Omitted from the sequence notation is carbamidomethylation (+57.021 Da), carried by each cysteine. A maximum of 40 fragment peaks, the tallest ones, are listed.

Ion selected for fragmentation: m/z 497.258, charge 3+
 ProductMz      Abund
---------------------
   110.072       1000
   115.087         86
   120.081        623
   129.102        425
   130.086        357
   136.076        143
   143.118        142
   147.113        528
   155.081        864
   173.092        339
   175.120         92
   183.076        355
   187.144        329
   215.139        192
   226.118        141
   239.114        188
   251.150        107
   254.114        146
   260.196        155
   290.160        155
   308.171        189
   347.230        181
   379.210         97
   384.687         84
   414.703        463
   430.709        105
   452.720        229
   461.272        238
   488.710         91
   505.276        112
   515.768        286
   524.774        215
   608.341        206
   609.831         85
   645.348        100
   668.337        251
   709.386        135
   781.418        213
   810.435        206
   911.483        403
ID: EAAGIHTTTFNSIK (confident, 99%)
Modified residues: none; Calculated mass: 1488.7573 Da; Backbone bonds with an ion: 11 of 13; Organism: Plasmodium falciparum
Ion assignments:
110.07: imm. H
120.08: imm. F
129.10: y1-H2O
130.09: y1-NH3
147.11: y1
173.09: a2
183.08: b2-H2O
239.11: int(HT)
251.15: int(IH)
254.11: b3-H2O
260.20: y2
308.17: int(GIH)
347.23: y3
379.21: int(AGIH)
461.27: y4
515.77: y9-H2O++
524.77: y9++
608.34: y5
609.83: y11++
645.35: y12++
709.39: y6
810.44: y7
911.48: y8

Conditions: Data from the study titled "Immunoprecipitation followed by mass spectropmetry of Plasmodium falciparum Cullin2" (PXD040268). Sample organism: Plasmodium falciparum 3D7. Conditions of this sample: material: asexual blood-stage parasites (saponin-isolated); extract: anti-HA immunoprecipitate. The protease here was trypsin. Instrument: Q Exactive HF (fragmentation by HCD).